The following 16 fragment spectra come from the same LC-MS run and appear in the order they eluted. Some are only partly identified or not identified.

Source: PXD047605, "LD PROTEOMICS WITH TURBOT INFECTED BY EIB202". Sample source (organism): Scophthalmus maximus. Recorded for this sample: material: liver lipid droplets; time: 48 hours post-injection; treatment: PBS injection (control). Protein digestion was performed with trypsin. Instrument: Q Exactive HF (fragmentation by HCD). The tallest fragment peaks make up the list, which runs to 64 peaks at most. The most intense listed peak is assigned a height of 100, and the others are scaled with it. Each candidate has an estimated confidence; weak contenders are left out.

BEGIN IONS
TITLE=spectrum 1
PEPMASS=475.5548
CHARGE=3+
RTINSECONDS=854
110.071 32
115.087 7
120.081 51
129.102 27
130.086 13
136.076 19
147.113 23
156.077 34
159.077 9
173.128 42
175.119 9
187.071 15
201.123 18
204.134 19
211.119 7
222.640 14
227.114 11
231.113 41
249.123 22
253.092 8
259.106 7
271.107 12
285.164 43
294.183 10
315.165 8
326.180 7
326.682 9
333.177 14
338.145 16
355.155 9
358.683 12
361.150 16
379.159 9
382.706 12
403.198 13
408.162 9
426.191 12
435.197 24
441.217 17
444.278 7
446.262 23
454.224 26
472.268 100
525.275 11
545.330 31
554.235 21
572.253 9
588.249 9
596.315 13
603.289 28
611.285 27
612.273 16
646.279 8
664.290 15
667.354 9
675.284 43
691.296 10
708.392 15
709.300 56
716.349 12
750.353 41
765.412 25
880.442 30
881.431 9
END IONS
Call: ARPFPM[+15.9949]PGFHDH - 98%
Modified residues: oxidation on M6
Monoisotopic mass: 1423.6455 Da
Intensity explained: 35%
Cleavages seen: 6 of 11
Peptide ends: one end was not made by the enzyme
Residues whose order the peaks leave open: A1-F4, P7-F9
Fragment annotation:
| m/z | ion |
|---|---|
| 156.077 | y1+ |
| 271.107 | y2+ |
| 408.162 | y3+ |
| 709.300 | y6+ |
| 355.155 | y6++ |
| 472.268 | b4+ |
| 285.164 | b5++ |
| 716.349 | b6+ |
| 358.683 | b6++ |
| 253.092 | y2-H2O+ |
| 691.296 | y6-H2O+ |
| 211.119 | b2-NH3+ |
| 454.224 | precursor-CH4SO+++ |
| 554.235 | int(PGFHD) |
| 110.071 | imm H |
| 120.081 | imm F |

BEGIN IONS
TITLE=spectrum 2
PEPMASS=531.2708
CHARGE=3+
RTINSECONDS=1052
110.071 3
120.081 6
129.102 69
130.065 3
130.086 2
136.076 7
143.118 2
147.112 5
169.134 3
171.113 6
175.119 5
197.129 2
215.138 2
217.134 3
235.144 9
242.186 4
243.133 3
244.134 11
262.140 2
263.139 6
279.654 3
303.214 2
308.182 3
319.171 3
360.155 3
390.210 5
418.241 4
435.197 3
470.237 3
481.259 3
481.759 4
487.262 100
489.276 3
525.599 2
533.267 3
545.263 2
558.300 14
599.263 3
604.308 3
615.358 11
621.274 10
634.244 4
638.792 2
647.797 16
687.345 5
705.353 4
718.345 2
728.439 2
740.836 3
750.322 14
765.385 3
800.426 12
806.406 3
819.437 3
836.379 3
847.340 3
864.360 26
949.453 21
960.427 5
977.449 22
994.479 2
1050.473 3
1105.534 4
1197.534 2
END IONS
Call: RDYWENLKPASGR - 99%
Modified residues: none
Monoisotopic mass: 1590.7903 Da
Intensity explained: 53%
Cleavages seen: 10 of 12
Residues whose order the peaks leave open: D2-Y3, S11-G12
Fragment annotation:
| m/z | ion |
|---|---|
| 175.119 | y1+ |
| 319.171 | y3+ |
| 390.210 | y4+ |
| 487.262 | y5+ |
| 244.134 | y5++ |
| 615.358 | y6+ |
| 308.182 | y6++ |
| 728.439 | y7+ |
| 718.345 | y12++ |
| 435.197 | b3+ |
| 621.274 | b4+ |
| 750.322 | b5+ |
| 864.360 | b6+ |
| 977.449 | b7+ |
| 1105.534 | b8+ |
| 470.237 | y5-NH3+ |
| 847.340 | b6-NH3+ |
| 960.427 | b7-NH3+ |
| 949.453 | a7+ |
| 525.599 | precursor-NH3+++ |
| 242.186 | int(LK) |
| 136.076 | imm Y |

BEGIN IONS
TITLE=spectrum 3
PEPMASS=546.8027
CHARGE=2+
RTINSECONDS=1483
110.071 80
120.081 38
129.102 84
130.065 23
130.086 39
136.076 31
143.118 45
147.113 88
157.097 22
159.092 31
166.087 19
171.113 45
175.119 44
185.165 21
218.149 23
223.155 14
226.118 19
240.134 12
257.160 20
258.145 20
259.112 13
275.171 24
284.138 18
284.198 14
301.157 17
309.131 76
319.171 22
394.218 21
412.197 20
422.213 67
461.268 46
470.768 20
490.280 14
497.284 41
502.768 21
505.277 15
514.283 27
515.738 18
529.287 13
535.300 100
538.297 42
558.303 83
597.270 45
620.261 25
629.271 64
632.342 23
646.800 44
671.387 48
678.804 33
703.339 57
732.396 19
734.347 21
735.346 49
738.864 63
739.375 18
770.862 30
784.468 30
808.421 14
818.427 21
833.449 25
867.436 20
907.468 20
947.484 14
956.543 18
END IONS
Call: [+57.0215]-GGHILPWQK - 70%
Fragment annotation:
| m/z | ion |
|---|---|
| 147.113 | y1+ |
| 275.171 | y2+ |
| 558.303 | y4+ |
| 671.387 | y5+ |
| 784.468 | y6+ |
| 461.268 | y7++ |
| 309.131 | b3+ |
| 422.213 | b4+ |
| 535.300 | b5+ |
| 818.427 | b7+ |
| 129.102 | y1-H2O+ |
| 130.086 | y1-NH3+ |
| 257.160 | y2-H2O+ |
| 258.145 | y2-NH3+ |
| 394.218 | a4+ |
| 412.197 | int(PWQ) |
| 110.071 | imm H |
| 159.092 | imm W |

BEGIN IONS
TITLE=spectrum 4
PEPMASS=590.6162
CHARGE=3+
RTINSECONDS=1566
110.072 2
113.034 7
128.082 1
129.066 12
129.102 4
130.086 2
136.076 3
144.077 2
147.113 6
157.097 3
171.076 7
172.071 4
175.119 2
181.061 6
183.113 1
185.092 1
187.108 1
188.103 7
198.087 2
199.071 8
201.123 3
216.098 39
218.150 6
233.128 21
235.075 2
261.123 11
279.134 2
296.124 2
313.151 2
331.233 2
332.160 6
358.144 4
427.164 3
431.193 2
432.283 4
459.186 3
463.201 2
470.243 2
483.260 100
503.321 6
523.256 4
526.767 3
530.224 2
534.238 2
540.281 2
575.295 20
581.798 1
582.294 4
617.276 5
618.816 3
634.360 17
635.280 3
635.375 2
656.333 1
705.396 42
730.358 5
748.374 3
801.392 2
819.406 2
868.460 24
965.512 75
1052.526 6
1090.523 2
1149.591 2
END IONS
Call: EVM[+15.9949]SASPPADLC[+57.0215]HALR - 50%
Fragment annotation:
| m/z | ion |
|---|---|
| 175.119 | y1+ |
| 656.333 | y5+ |
| 1052.526 | y9+ |
| 526.767 | y9++ |
| 1149.591 | y10+ |
| 575.295 | y10++ |
| 618.816 | y11++ |
| 358.144 | b3-H2O+ |
| 201.123 | a2+ |
| 110.072 | imm H |

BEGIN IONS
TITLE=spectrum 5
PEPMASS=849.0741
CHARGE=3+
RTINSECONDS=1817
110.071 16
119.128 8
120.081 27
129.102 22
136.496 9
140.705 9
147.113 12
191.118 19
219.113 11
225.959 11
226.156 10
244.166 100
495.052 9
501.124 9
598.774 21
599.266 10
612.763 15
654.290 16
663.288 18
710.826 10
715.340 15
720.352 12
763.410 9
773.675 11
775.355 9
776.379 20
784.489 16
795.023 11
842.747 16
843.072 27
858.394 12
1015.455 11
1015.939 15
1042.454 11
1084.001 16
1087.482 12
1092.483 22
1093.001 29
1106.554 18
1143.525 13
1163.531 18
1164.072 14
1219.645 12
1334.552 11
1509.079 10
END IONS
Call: AFFNDHAHFHTLYNEGQATVPK at M+1 - 90%
Modified residues: none
Monoisotopic mass: 2543.1982 Da
Intensity explained: 63%
Cleavages seen: 9 of 21
Residues whose order the peaks leave open: A1-F2, F3-F9, Y13-N14, E15-Q17, A18-V20
Fragment annotation:
| m/z | ion |
|---|---|
| 147.113 | y1+ |
| 244.166 | y2+ |
| 1106.554 | y10+ |
| 1219.645 | y11+ |
| 1163.531 | y20++ |
| 219.113 | b2+ |
| 1087.482 | b9+ |
| 612.763 | b10++ |
| 663.288 | b11++ |
| 858.394 | b14++ |
| 1015.455 | b17++ |
| 129.102 | y1-H2O+ |
| 226.156 | y2-H2O+ |
| 654.290 | b11-H2O++ |
| 710.826 | b12-H2O++ |
| 1042.454 | b18-NH3++ |
| 1092.483 | b19-H2O++ |
| 1093.001 | b19-NH3++ |
| 191.118 | a2+ |
| 842.747 | precursor-H2O+++ |
| 843.072 | precursor-NH3+++ |
| 110.071 | imm H |
| 120.081 | imm F |

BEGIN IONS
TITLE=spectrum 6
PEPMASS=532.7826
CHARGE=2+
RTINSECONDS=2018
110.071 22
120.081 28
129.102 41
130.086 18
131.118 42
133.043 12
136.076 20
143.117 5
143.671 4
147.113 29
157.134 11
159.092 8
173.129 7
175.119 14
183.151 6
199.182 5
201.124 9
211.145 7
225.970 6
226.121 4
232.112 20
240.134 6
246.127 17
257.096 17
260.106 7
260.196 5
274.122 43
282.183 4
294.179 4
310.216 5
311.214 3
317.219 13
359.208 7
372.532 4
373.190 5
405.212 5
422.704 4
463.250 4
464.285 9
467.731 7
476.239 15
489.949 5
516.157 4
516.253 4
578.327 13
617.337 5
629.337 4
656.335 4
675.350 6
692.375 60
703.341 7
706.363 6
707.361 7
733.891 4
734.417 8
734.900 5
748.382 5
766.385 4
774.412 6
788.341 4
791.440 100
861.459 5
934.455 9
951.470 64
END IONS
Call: IC[+57.0215]VNNFGLK - 99%
Modified residues: carbamidomethylation on C2
Monoisotopic mass: 1063.5485 Da
Intensity explained: 63%
Cleavages seen: 8 of 8
Peptide ends: one end was not made by the enzyme
Residues whose order the peaks leave open: none
Fragment annotation:
| m/z | ion |
|---|---|
| 147.113 | y1+ |
| 260.196 | y2+ |
| 317.219 | y3+ |
| 464.285 | y4+ |
| 578.327 | y5+ |
| 692.375 | y6+ |
| 791.440 | y7+ |
| 951.470 | y8+ |
| 476.239 | y8++ |
| 274.122 | b2+ |
| 373.190 | b3+ |
| 129.102 | y1-H2O+ |
| 130.086 | y1-NH3+ |
| 675.350 | y6-NH3+ |
| 774.412 | y7-NH3+ |
| 934.455 | y8-NH3+ |
| 467.731 | y8-NH3++ |
| 788.341 | b7-NH3+ |
| 246.127 | a2+ |
| 232.112 | int(C[+57.0215]V-CO) |
| 260.106 | int(C[+57.0215]V) |
| 120.081 | imm F |
| 133.043 | imm C(cam) |

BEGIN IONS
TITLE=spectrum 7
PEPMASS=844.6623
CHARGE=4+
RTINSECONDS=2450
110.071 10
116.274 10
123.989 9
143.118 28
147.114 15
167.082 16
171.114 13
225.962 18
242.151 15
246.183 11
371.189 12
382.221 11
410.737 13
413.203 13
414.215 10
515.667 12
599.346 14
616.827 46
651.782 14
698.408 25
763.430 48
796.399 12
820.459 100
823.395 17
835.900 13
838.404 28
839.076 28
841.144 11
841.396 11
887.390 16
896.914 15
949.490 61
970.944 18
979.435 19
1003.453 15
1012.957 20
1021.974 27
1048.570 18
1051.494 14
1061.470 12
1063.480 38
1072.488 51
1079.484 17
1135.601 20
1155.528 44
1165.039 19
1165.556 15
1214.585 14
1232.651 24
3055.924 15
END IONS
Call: GLAEPAEVKDN[+0.9840]GDGTHTVSYTPSVEGPYSVAVK - 70%
Fragment annotation:
| m/z | ion |
|---|---|
| 147.114 | y1+ |
| 246.183 | y2+ |
| 763.430 | y7+ |
| 382.221 | y7++ |
| 820.459 | y8+ |
| 410.737 | y8++ |
| 949.490 | y9+ |
| 1048.570 | y10+ |
| 1135.601 | y11+ |
| 1232.651 | y12+ |
| 616.827 | y12++ |
| 171.114 | b2+ |
| 242.151 | b3+ |
| 371.189 | b4+ |
| 896.914 | b18++ |
| 1021.974 | b20++ |
| 1072.488 | b21++ |
| 1165.556 | b12-NH3+ |
| 1012.957 | b20-H2O++ |
| 1063.480 | b21-H2O++ |
| 1155.528 | b23-H2O++ |
| 143.118 | a2+ |
| 413.203 | int(PSVE) |
| 110.071 | imm H |

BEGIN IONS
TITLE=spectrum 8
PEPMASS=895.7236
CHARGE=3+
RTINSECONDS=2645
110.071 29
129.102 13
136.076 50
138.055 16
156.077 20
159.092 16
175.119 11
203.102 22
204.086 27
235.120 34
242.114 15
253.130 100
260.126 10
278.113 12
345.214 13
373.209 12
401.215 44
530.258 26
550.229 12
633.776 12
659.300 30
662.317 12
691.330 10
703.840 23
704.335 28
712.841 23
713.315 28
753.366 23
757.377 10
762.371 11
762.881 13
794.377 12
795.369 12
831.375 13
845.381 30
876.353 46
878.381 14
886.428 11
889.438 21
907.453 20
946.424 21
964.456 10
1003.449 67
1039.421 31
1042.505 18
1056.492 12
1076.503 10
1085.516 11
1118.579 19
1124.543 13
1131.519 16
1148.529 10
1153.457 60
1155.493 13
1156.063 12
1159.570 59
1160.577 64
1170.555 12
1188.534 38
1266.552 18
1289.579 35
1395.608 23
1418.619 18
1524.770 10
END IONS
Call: DRYDYYYNLETGQGTWEEPER at M+1 - 99%
Modified residues: none
Monoisotopic mass: 2683.1463 Da
Intensity explained: 40%
Cleavages seen: 15 of 20
Residues whose order the peaks leave open: D1-D4, P19-E20
Fragment annotation:
| m/z | ion |
|---|---|
| 175.119 | y1+ |
| 401.215 | y3+ |
| 530.258 | y4+ |
| 659.300 | y5+ |
| 845.381 | y6+ |
| 946.424 | y7+ |
| 1003.449 | y8+ |
| 1131.519 | y9+ |
| 1188.534 | y10+ |
| 1289.579 | y11+ |
| 1418.619 | y12+ |
| 550.229 | b4+ |
| 876.353 | b6+ |
| 1039.421 | b7+ |
| 1153.457 | b8+ |
| 1266.552 | b9+ |
| 633.776 | b9++ |
| 278.113 | int(YN) |
| 136.076 | imm Y |
| 159.092 | imm W |

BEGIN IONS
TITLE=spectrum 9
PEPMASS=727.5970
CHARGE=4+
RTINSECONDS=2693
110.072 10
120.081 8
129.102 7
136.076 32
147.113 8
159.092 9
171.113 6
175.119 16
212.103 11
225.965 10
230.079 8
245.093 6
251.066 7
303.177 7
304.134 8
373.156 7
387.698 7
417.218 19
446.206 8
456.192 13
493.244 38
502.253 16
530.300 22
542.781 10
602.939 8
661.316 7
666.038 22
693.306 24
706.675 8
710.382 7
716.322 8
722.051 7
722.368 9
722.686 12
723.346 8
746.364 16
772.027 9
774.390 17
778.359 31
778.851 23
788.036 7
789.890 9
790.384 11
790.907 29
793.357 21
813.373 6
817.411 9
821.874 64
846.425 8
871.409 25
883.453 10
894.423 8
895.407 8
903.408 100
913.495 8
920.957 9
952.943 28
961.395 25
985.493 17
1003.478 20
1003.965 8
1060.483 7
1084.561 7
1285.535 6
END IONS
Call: IGVMLPM[+31.9898]QTVYSGITSHVHVQM[+15.9949]C[+57.0215]DR - 20% or IGVM[+31.9898]LPMQTVYSGITSHVHVQM[+15.9949]C[+57.0215]DR - 20%
Localization is not certain.
Fragment annotation (best match):
| m/z | ion |
|---|---|
| 175.119 | y1+ |
| 961.395 | y7+ |
| 693.306 | y11++ |
| 778.359 | y13++ |
| 821.874 | y14++ |
| 903.408 | y15++ |
| 952.943 | y16++ |
| 171.113 | b2+ |
| 774.390 | b7+ |
| 746.364 | y13-CH4SO++ |
| 871.409 | y15-CH4SO++ |
| 985.493 | b9-H2O+ |
| 1084.561 | b10-H2O+ |
| 723.346 | precursor-NH3++++ |
| 110.072 | imm H |
| 136.076 | imm Y |

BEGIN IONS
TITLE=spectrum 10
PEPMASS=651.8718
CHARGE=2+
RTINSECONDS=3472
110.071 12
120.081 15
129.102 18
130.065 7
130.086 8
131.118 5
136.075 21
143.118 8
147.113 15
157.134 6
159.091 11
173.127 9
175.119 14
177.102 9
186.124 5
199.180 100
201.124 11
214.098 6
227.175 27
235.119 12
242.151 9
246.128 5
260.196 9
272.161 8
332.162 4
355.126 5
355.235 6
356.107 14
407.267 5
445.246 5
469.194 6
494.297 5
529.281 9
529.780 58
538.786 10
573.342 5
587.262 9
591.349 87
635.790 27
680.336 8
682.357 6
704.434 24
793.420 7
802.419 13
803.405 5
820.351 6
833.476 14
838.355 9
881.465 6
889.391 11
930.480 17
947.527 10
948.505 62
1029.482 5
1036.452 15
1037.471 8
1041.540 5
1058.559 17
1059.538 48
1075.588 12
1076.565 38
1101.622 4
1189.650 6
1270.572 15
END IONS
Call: LIQN[+0.9840]ELPSFLK - 99%
Modified residues: deamidation on N4
Monoisotopic mass: 1301.7231 Da
Intensity explained: 63%
Cleavages seen: 10 of 10
Residues whose order the peaks leave open: none
Fragment annotation:
| m/z | ion |
|---|---|
| 147.113 | y1+ |
| 260.196 | y2+ |
| 407.267 | y3+ |
| 494.297 | y4+ |
| 591.349 | y5+ |
| 704.434 | y6+ |
| 833.476 | y7+ |
| 948.505 | y8+ |
| 1076.565 | y9+ |
| 538.786 | y9++ |
| 1189.650 | y10+ |
| 227.175 | b2+ |
| 355.235 | b3+ |
| 129.102 | y1-H2O+ |
| 130.086 | y1-NH3+ |
| 573.342 | y5-H2O+ |
| 930.480 | y8-H2O+ |
| 1058.559 | y9-H2O+ |
| 1059.538 | y9-NH3+ |
| 529.780 | y9-H2O++ |
| 199.180 | a2+ |
| 242.151 | int(IQ) |
| 332.162 | int(PSF) |
| 445.246 | int(LPSF) |
| 120.081 | imm F |

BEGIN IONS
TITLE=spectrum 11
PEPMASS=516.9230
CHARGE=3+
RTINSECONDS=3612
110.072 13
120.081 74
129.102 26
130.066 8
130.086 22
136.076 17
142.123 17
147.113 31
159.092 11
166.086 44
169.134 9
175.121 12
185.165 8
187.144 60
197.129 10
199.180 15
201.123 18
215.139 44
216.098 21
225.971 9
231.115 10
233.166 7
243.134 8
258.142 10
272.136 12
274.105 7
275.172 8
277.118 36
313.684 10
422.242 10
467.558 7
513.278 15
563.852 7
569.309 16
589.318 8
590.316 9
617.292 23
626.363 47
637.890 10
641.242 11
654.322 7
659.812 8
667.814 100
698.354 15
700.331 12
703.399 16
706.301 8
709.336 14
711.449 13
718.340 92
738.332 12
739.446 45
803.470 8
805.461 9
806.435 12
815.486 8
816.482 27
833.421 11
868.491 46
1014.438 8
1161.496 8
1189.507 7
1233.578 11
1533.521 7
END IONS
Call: ITTGDEVIEFFQK and a sodium ion in place of a proton (+21.982 Da), position not fixed by the fragments - 90%
Fragment annotation:
| m/z | ion |
|---|---|
| 147.113 | y1+ |
| 275.172 | y2+ |
| 422.242 | y3+ |
| 569.309 | y4+ |
| 698.354 | y5+ |
| 1233.578 | y10+ |
| 617.292 | y10++ |
| 667.814 | y11++ |
| 718.340 | y12++ |
| 215.139 | b2+ |
| 738.332 | b7+ |
| 129.102 | y1-H2O+ |
| 130.086 | y1-NH3+ |
| 258.142 | y2-NH3+ |
| 709.336 | y12-H2O++ |
| 197.129 | b2-H2O+ |
| 187.144 | a2+ |
| 243.134 | int(IE) |
| 277.118 | int(EF) |
| 120.081 | imm F |

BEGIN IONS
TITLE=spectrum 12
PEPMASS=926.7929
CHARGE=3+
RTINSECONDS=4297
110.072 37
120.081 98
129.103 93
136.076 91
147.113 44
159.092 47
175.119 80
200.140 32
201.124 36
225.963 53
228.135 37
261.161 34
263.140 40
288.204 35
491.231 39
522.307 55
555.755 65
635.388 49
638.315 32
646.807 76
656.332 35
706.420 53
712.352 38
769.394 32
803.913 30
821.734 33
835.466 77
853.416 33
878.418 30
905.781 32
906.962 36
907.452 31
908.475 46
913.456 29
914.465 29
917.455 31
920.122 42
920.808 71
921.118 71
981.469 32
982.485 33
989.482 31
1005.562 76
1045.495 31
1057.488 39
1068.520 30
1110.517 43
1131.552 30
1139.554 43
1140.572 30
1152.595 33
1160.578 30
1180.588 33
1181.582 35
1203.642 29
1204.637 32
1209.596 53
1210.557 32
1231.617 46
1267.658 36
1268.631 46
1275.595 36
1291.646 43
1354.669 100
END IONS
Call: C[+57.0215]GAVHISQQEVTLSDM[+15.9949]GLEALSFLR at M+1 - 99%
Modified residues: carbamidomethylation on C1 and oxidation on M16
Monoisotopic mass: 2776.3524 Da
Intensity explained: 40%
Cleavages seen: 13 of 24
Residues whose order the peaks leave open: C1-I6, S7-Q9, V11-L13, G17-L18, S22-F23
Fragment annotation:
| m/z | ion |
|---|---|
| 175.119 | y1+ |
| 288.204 | y2+ |
| 522.307 | y4+ |
| 635.388 | y5+ |
| 706.420 | y6+ |
| 835.466 | y7+ |
| 1005.562 | y9+ |
| 1152.595 | y10+ |
| 1267.658 | y11+ |
| 1354.669 | y12+ |
| 638.315 | b6+ |
| 981.469 | b9+ |
| 491.231 | b9++ |
| 1110.517 | b10+ |
| 555.755 | b10++ |
| 712.352 | b13++ |
| 1203.642 | y11-CH4SO+ |
| 646.807 | b12-H2O++ |
| 228.135 | int(GAV) |
| 110.072 | imm H |
| 120.081 | imm F |
| 1204.637 | y11-CH4SO+ M+1 |

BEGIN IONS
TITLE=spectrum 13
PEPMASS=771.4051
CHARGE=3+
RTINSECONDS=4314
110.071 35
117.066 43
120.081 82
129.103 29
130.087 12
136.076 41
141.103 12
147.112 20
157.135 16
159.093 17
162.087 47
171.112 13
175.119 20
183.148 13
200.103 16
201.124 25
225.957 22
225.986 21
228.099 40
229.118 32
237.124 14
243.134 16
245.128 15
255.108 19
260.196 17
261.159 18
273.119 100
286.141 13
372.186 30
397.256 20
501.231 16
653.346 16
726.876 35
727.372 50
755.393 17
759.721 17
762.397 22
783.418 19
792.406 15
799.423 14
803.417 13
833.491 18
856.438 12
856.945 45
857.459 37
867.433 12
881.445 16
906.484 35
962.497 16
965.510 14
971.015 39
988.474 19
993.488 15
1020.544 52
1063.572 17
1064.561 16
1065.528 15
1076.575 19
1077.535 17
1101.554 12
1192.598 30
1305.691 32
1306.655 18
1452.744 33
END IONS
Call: [+57.0215]-SQVEVFIFLEDDHSLVHLK - 55%
Fragment annotation:
| m/z | ion |
|---|---|
| 147.112 | y1+ |
| 260.196 | y2+ |
| 397.256 | y3+ |
| 833.491 | y7+ |
| 1063.572 | y9+ |
| 1192.598 | y10+ |
| 1305.691 | y11+ |
| 653.346 | y11++ |
| 1452.744 | y12+ |
| 726.876 | y12++ |
| 783.418 | y13++ |
| 856.945 | y14++ |
| 906.484 | y15++ |
| 971.015 | y16++ |
| 1020.544 | y17++ |
| 273.119 | b2+ |
| 372.186 | b3+ |
| 501.231 | b4+ |
| 129.103 | y1-H2O+ |
| 130.087 | y1-NH3+ |
| 962.497 | y16-NH3++ |
| 255.108 | b2-H2O+ |
| 117.066 | a1+ |
| 245.128 | a2+ |
| 201.124 | int(SL) |
| 229.118 | int(VE) |
| 243.134 | int(LE) |
| 261.159 | int(FI) |
| 110.071 | imm H |
| 120.081 | imm F |
| 727.372 | y12++ M+1 |

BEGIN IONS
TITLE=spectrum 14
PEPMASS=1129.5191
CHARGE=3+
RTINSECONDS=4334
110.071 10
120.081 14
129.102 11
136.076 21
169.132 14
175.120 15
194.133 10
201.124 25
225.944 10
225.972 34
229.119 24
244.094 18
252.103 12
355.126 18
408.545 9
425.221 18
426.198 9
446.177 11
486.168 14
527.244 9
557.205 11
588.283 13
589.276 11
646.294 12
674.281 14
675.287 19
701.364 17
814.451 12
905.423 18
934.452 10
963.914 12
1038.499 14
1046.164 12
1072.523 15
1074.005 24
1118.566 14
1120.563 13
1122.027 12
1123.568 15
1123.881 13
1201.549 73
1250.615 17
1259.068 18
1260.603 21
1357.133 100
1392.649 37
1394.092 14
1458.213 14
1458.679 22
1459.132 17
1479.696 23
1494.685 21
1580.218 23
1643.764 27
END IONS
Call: VEN[+0.9840]GAMAPVDPSAYGHFYGGDC[+57.0215]YLILYSYR - 45% or VENGAMAPVDPSAYGHFYGGDC[+57.0215]YLILYSYR at M+1 - 45%
The extra dalton could be deamidation or an isotope peak.
Fragment annotation (best match):
| m/z | ion |
|---|---|
| 175.120 | y1+ |
| 425.221 | y3+ |
| 588.283 | y4+ |
| 701.364 | y5+ |
| 814.451 | y6+ |
| 1250.615 | y9+ |
| 1479.696 | y12+ |
| 1074.005 | y17++ |
| 1201.549 | y20++ |
| 1259.068 | y21++ |
| 1357.133 | y23++ |
| 1392.649 | y24++ |
| 229.119 | b2+ |
| 674.281 | b7+ |
| 201.124 | a2+ |
| 646.294 | a7+ |
| 244.094 | int(N[+0.9840]GA) |
| 110.071 | imm H |
| 120.081 | imm F |
| 136.076 | imm Y |

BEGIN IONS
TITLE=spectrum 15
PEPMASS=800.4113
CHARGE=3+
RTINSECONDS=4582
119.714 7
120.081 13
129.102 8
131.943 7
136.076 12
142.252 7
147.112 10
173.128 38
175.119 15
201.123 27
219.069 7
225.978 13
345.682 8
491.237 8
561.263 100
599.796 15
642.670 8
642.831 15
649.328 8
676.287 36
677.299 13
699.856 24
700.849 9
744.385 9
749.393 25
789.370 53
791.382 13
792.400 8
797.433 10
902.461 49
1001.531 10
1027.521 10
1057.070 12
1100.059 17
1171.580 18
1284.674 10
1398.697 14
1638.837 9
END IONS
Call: SLSDWERPSLLNVLIDPSSDR - 90%
Modified residues: none
Monoisotopic mass: 2398.2129 Da
Intensity explained: 68%
Cleavages seen: 9 of 20
Peptide ends: one end was not made by the enzyme
Residues whose order the peaks leave open: S1-L2, S3-L10, P17-D20
Fragment annotation:
| m/z | ion |
|---|---|
| 175.119 | y1+ |
| 561.263 | y5+ |
| 676.287 | y6+ |
| 789.370 | y7+ |
| 902.461 | y8+ |
| 1001.531 | y9+ |
| 1100.059 | y19++ |
| 201.123 | b2+ |
| 1171.580 | b10+ |
| 1284.674 | b11+ |
| 642.831 | b11++ |
| 1398.697 | b12+ |
| 699.856 | b12++ |
| 749.393 | b13++ |
| 797.433 | b14-NH3++ |
| 173.128 | a2+ |

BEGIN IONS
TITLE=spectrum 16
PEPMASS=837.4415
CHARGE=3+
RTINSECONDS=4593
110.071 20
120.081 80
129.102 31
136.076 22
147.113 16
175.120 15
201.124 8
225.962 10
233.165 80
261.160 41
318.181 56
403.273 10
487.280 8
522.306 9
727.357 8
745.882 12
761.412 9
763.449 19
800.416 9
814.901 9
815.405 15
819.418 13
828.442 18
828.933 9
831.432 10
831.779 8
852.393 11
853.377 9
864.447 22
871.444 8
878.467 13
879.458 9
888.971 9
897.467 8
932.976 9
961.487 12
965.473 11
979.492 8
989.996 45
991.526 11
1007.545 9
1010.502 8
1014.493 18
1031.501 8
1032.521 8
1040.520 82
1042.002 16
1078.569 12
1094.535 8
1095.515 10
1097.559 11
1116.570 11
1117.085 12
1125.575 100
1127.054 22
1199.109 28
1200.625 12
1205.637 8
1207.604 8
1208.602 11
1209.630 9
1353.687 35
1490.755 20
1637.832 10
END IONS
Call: IFGLTGGNIFHGSMSLDQLYLAR - 90%
Modified residues: none
Monoisotopic mass: 2509.2788 Da
Intensity explained: 64%
Cleavages seen: 15 of 22
Protein: Pyridine nucleotide-disulfide oxidoreductase domain-containing protein 2 (pyroxd2, A0A8D2ZN77)
Organism: Scophthalmus maximus
Residues whose order the peaks leave open: N8-I9, G12-S13, M14-L16, Q18-L19, Y20-A22
Fragment annotation:
| m/z | ion |
|---|---|
| 175.120 | y1+ |
| 522.306 | y4+ |
| 763.449 | y6+ |
| 878.467 | y7+ |
| 1209.630 | y10+ |
| 1353.687 | y12+ |
| 1490.755 | y13+ |
| 745.882 | y13++ |
| 1637.832 | y14+ |
| 819.418 | y14++ |
| 932.976 | y16++ |
| 961.487 | y17++ |
| 989.996 | y18++ |
| 1040.520 | y19++ |
| 1125.575 | y21++ |
| 1199.109 | y22++ |
| 261.160 | b2+ |
| 318.181 | b3+ |
| 487.280 | y8-H2O++ |
| 1031.501 | y19-H2O++ |
| 1116.570 | y21-H2O++ |
| 233.165 | a2+ |
| 831.432 | precursor-H2O+++ |
| 201.124 | int(SL) |
| 110.071 | imm H |
| 120.081 | imm F |
| 136.076 | imm Y |